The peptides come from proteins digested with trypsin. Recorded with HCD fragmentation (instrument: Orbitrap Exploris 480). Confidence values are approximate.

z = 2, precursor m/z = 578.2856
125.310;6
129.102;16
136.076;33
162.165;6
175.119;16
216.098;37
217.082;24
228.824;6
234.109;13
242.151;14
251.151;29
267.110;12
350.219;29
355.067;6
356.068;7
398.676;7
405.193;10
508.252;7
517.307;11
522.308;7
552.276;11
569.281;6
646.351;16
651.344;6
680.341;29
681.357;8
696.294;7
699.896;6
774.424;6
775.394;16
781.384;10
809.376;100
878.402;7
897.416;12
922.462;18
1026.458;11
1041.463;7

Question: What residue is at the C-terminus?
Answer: The residue is serine (S).

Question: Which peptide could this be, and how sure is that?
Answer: IHVSDQELQS
Reliability: high, 99%

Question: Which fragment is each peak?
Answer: 234.109 y2 | 251.151 b2 | 350.219 b3 | 552.276 b5 | 680.341 b6 | 809.376 b7 | 405.193 b7++ | 922.462 b8 | 216.098 y2-H2O | 217.082 y2-NH3 | 781.384 a7 | 569.281 precursor-H2O++ | 242.151 internal-LQ